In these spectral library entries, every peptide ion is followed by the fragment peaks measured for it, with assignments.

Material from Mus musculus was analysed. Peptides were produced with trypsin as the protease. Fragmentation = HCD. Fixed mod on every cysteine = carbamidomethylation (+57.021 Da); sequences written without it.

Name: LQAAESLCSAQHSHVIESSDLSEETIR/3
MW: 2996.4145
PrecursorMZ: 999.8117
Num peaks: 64
225.122 122 b2-NH3
242.150 503 b2
271.140 33 internal-QAA
272.125 37 internal-AAE
272.171 47
313.187 246 b3
384.223 71 b4
389.250 46 y3
513.265 39 b5
518.292 42 y4
550.838 49
734.365 80 y6
746.849 38
747.349 38
760.850 86 b14^2
796.384 46
810.385 87 b15^2
847.453 148 y7
853.374 56
866.918 45 b16^2
919.429 101 y25^3
919.943 55 y16^2
920.447 95 y16^2+i
931.451 58 b17^2
931.941 35
939.426 34
955.457 34
956.435 133
957.119 54
962.458 110
962.780 61
975.460 57 y17-NH3^2
981.464 67
982.470 73
984.463 41
988.138 58
990.465 88
994.141 61 p-NH3^3
1019.494 63 y18^2
1049.508 84 y9
1063.010 150 y19^2
1107.510 33
1134.522 77 y20-NH3^2
1135.009 40
1136.544 195 y10
1143.034 306 y20^2
1144.504 58
1199.576 154 y21^2
1234.068 37 y22-H2O^2
1243.087 396 y22^2
1265.589 217 y11
1298.611 57 y23-H2O^2
1307.601 283 y23^2
1334.616 56 y24-NH3^2
1343.120 299 y24^2
1369.639 77 y25-H2O^2
1371.113 51
1378.646 999 y12
1434.657 42
1477.741 125 y13
1614.794 79 y14
1701.855 72
1838.850 35
1839.882 41
Confidence in the match: 0.99

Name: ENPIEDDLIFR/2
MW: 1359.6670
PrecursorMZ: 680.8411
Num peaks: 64
101.071 82
102.055 115 a1
110.072 111
120.081 566 F immonium
128.107 64
129.102 227
130.065 67
130.087 86
136.076 304
143.118 110
147.113 148
159.092 61
171.113 104
173.128 86
175.119 236 y1
181.061 86
183.113 61
183.149 802 internal-PI-CO
197.129 62
199.072 130
199.181 68 internal-LI-CO
200.140 64
201.123 190
202.082 51
209.055 72
211.144 318 internal-PI
216.098 127 a2
226.083 241 b2-H2O
227.066 54 b2-NH3
227.176 65 internal-LI
228.135 231
233.165 225 internal-IF-CO
242.187 49
244.093 303 b2
245.129 57
261.160 116 internal-IF
272.172 60
275.208 64
295.141 53
322.188 143 y2
323.135 117 b3-H2O
335.138 67
340.188 115 internal-PIE
341.145 58 b3
373.188 125
408.227 86
435.273 89 y3
548.355 197 y4
550.295 55 y9-H2O^2
559.299 645 y9^2
570.238 66 internal-PIEDD
646.303 69
663.386 230 y5
672.342 62
778.410 354 y6
782.387 50
793.369 64
807.402 53
889.444 94 y7-H2O
907.452 999 y7
1020.549 297
1064.568 82
1092.531 70
1117.589 525 y9
Confidence in the match: 0.99